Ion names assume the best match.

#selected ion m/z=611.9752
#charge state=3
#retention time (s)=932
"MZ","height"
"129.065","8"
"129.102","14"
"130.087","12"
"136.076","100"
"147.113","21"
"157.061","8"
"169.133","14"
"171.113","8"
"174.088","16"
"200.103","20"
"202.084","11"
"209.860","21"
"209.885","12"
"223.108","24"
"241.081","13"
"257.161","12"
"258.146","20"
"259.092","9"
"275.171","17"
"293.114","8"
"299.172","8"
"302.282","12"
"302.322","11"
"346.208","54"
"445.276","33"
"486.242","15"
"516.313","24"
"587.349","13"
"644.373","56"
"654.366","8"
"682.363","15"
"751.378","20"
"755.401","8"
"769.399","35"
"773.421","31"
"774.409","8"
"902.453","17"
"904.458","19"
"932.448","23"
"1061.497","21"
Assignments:
| m/z | ion |
|---|---|
| 147.11 | y1 +K |
| 275.17 | y2 +Q |
| 346.21 | y3 +A |
| 445.28 | y4 +V |
| 516.31 | y5 +A |
| 587.35 | y6 +A |
| 644.37 | y7 +G |
| 773.42 | y8 +E |
| 902.45 | y9 +E |
| 202.08 | b2 +NS |
| 486.24 | b4 +QR |
| 682.36 | b6 +PV |
| 769.40 | b7 +S |
| 932.45 | b8 +Y |
| 1061.50 | b9 +E |
| 129.10 | y1-H2O |
| 130.09 | y1-NH3 |
| 257.16 | y2-H2O |
| 258.15 | y2-NH3 |
| 755.40 | y8-H2O |
| 751.38 | b7-H2O |
| 174.09 | a2 |
| 654.37 | a6 |
| 904.46 | a8 |
| 129.07 | internal GA |
| 171.11 | internal AV |
| 200.10 | internal AQ |
| 241.08 | internal EE-H2O |
| 259.09 | internal EE |
| 293.11 | internal YE |
| 299.17 | internal VAQ |
| 136.08 | imm(Y) |
Shortlist:
* NSQRPVSYEEGAAVAQK: confident
Mods: none
Elemental formula: C77H124N24O28
Precursor mass error: +1.1 ppm
Explained intensity: 86%
Backbone bonds with an ion: 13 of 16
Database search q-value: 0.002

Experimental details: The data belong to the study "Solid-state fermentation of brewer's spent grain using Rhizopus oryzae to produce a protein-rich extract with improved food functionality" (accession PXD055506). The study covers Hordeum vulgare and Rhizopus arrhizus. The sample: treatment: solid-state fermentation with Rhizopus oryzae; material: brewer's spent grain. Proteins were proteolysed with trypsin. The fragmentation method was HCD, and the measurements were made on Q Exactive HF.